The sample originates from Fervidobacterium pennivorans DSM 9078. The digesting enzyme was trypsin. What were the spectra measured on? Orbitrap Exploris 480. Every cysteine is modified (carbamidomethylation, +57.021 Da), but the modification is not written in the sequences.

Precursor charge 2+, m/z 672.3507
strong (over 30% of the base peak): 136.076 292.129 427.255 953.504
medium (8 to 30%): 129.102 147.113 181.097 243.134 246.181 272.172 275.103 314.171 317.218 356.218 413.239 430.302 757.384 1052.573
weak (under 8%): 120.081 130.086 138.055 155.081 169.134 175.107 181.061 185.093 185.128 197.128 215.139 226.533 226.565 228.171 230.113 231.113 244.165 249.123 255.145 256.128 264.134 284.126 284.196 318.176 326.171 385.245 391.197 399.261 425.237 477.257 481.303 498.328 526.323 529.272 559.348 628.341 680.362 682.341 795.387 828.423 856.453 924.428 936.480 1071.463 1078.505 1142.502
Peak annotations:
- y2 +PR, 272.172
- y4 +QE, 529.272
- y5 +V, 628.341
- y6 +E, 757.384
- y7 +V, 856.453
- y8 +P, 953.504
- y8²⁺, 477.257
- y9 +V, 1052.573
- b2 +YQ, 292.129
- b3 +V, 391.197
- y2-NH3, 255.145
- y8-NH3, 936.480
- b2-NH3, 275.103
- a2, 264.134
- internal VP-CO, 169.134
- internal VP, 197.128
- internal PVE, 326.171
- internal VPVE, 425.237
- internal PVEVQE, 682.341
- imm Y, 136.076
Putative IDs:
  YQVPVEVQEPR	0.99
Formula: C60H94N16O19
Monoisotopic mass: 1342.6881 Da
Precursor mass error: -0.9 ppm
Bond coverage: 7 of 10
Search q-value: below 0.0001
From protein: Small ribosomal subunit protein uS7 (rpsG, H9UDA1)
Position in protein: 84-94
Species: Fervidobacterium pennivorans
Peptide ends: one end was not made by the enzyme